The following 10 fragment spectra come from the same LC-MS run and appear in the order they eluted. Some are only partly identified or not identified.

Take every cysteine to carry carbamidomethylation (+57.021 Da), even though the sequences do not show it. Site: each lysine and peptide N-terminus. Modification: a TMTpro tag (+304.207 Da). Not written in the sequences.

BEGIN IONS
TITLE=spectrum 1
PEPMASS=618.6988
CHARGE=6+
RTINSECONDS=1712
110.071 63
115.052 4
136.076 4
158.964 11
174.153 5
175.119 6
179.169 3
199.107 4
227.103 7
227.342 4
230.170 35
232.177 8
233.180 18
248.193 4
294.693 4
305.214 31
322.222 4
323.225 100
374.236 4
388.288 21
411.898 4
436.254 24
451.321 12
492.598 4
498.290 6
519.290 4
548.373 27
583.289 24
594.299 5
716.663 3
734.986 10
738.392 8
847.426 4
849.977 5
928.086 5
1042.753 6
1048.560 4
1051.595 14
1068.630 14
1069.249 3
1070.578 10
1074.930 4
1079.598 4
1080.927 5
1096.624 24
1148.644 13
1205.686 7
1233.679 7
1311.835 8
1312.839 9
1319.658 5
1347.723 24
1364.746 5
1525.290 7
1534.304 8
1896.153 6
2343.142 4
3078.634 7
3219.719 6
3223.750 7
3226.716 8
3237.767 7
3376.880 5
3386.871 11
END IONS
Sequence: not identified
Neutral mass: 3706.149 Da

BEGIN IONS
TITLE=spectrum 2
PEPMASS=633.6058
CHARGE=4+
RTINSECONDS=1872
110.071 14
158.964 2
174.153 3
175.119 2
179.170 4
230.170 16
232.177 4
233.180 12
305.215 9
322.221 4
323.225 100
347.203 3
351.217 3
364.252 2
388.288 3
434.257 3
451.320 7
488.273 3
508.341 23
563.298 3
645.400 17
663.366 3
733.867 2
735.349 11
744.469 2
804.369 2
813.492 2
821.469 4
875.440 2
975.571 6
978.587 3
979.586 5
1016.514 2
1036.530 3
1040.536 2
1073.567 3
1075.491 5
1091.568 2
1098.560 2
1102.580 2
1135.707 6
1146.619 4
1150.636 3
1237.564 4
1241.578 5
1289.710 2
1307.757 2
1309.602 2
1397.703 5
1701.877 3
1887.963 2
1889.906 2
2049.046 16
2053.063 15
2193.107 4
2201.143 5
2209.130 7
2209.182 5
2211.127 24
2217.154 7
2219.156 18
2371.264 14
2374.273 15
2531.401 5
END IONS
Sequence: no peptide assigned
Neutral mass: 2530.394 Da

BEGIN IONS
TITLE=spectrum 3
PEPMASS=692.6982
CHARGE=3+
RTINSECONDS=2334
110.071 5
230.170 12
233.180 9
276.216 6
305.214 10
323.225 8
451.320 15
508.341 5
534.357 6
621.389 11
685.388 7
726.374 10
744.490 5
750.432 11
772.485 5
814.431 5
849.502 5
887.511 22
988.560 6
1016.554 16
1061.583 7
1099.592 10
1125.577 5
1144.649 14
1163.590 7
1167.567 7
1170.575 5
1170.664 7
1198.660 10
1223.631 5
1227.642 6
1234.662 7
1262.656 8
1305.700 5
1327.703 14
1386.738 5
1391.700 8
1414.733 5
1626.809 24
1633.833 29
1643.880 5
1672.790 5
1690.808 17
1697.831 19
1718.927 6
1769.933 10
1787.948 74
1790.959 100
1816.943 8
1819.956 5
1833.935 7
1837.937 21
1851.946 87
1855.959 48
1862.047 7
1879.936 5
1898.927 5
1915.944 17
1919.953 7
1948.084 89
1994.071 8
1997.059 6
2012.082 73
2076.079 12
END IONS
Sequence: unidentified
Neutral mass: 2075.073 Da

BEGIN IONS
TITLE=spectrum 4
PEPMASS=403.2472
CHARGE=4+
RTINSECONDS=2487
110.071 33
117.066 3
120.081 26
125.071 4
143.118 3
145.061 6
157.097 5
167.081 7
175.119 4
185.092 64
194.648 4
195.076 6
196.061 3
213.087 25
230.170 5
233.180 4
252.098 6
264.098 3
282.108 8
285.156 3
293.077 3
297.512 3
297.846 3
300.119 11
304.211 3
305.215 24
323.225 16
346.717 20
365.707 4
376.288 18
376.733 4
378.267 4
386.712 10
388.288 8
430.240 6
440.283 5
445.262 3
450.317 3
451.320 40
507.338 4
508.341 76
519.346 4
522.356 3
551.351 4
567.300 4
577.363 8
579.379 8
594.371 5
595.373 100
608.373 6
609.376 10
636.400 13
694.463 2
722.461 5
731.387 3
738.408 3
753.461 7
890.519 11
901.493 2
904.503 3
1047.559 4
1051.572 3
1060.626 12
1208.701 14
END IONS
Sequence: none found
Neutral mass: 1608.960 Da

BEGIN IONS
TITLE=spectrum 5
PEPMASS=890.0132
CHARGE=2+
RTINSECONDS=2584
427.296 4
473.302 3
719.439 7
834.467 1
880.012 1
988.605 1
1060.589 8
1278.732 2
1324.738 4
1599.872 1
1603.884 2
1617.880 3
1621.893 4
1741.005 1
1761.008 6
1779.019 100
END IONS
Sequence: no reliable match
Neutral mass: 1778.012 Da

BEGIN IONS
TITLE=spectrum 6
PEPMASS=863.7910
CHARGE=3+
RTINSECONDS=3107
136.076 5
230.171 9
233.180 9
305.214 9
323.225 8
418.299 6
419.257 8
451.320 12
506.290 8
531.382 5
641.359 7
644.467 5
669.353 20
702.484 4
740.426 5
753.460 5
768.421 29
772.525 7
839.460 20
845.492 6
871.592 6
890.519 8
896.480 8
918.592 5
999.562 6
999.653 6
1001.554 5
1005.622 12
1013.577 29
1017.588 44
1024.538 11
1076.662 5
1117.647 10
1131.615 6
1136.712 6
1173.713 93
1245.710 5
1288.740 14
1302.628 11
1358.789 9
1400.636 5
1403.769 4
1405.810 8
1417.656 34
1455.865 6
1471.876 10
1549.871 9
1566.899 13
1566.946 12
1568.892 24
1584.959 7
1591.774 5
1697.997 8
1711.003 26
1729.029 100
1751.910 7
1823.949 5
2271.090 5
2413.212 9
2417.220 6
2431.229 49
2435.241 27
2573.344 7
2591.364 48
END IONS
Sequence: unidentified
Neutral mass: 2588.351 Da

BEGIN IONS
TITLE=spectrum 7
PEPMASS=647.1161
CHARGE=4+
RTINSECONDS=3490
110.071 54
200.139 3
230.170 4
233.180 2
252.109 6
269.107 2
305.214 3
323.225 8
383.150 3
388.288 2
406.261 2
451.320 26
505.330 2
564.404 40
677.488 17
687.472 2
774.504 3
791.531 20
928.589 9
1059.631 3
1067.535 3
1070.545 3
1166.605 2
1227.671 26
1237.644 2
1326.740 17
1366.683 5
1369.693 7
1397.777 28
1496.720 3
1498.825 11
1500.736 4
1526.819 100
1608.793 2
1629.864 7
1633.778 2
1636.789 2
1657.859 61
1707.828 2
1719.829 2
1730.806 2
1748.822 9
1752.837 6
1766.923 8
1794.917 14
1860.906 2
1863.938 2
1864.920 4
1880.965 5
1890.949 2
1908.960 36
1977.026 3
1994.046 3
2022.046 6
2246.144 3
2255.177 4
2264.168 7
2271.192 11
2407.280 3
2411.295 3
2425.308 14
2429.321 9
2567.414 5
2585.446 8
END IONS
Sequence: none found
Neutral mass: 2584.435 Da

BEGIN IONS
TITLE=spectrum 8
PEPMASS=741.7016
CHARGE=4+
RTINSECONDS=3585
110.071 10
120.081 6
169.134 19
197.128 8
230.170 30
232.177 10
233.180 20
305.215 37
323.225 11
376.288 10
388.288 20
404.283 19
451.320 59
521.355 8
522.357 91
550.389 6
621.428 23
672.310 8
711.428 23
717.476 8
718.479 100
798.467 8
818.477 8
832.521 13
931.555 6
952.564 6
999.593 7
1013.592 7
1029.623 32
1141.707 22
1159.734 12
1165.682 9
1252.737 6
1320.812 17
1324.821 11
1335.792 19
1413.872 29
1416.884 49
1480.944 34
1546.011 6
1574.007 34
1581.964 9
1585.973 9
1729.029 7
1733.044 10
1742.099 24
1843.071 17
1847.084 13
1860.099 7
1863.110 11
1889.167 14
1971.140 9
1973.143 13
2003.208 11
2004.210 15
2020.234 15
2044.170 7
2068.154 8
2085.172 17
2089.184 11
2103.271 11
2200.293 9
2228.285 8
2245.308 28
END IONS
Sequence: no peptide assigned
Neutral mass: 2962.777 Da

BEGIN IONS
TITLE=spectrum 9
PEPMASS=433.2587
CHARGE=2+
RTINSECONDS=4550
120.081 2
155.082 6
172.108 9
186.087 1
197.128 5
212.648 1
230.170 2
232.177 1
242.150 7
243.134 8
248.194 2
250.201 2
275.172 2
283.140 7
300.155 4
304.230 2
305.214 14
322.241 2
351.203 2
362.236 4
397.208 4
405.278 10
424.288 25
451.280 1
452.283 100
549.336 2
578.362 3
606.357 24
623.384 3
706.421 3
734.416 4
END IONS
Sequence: unidentified
Neutral mass: 864.503 Da

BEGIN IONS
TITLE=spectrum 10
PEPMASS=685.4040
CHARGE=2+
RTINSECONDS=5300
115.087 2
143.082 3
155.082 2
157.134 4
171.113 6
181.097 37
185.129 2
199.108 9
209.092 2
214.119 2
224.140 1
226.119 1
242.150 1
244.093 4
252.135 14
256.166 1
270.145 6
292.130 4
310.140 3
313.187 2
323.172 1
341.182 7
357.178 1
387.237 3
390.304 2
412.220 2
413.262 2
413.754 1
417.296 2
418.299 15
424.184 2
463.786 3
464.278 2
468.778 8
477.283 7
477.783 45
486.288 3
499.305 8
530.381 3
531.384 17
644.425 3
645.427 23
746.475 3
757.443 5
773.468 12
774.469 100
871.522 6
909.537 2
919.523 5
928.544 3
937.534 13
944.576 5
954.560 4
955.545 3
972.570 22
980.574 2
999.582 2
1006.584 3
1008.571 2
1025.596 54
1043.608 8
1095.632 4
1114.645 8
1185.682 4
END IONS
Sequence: unknown
Neutral mass: 1368.793 Da

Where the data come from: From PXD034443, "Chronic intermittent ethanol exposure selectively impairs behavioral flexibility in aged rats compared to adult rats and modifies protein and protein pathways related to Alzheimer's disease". Taxonomy: Rattus norvegicus. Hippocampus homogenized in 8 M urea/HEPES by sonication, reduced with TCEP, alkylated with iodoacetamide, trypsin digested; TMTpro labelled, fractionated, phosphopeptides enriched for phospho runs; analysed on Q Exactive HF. Conditions of this sample: material: hippocampus; time: aged (70 weeks old at start); tmt mix: ethanol gavage and water gavage rats; fraction: 7. enzyme=trypsin. Spectra from Q Exactive HF.